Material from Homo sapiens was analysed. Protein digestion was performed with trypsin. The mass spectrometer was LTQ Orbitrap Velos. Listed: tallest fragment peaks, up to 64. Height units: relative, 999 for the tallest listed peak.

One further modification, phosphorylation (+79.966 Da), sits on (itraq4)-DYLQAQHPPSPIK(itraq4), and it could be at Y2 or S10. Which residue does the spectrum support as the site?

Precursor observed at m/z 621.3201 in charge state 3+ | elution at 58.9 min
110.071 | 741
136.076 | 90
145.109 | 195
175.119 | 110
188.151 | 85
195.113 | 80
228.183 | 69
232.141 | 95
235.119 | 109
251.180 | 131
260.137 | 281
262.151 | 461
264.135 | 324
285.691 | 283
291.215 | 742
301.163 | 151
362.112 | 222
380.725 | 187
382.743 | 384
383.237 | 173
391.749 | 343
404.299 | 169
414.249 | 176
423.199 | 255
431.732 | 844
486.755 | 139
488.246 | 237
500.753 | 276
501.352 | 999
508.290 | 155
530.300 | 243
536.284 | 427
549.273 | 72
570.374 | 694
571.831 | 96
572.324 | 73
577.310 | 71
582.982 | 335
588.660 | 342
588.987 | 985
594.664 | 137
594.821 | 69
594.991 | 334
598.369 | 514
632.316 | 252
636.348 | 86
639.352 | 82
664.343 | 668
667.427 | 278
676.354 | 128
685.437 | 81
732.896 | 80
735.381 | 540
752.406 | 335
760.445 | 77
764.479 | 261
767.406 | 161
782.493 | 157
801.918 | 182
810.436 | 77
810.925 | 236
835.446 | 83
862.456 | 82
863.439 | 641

On the basis of y6++ at 431.732, b4 at 664.343 and b6 at 863.439, the site that fits is S10, not Y2. The modified residue is S10: (itraq4)-DYLQAQHPPS(ph)PIK(itraq4).

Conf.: 99%
Fragment ions:
291.22,y1
404.30,y2
501.35,y3
251.18,y3++
862.46,y6
431.73,y6++
801.92,y12++
260.14,b1
423.20,b2
536.28,b3
664.34,b4
735.38,b5
863.44,b6
500.75,b7++
570.37,y4-H3PO4
285.69,y4-H3PO4++
667.43,y5-H3PO4
764.48,y6-H3PO4
382.74,y6-H3PO4++
632.32,b10-H3PO4++
232.14,a1
508.29,a3
636.35,a4
835.45,a6
588.66,p-H3PO4+++
195.11,int PP
235.12,int HP
362.11,int PPS(ph)
110.07,immonium H
136.08,immonium Y
145.11,whole tag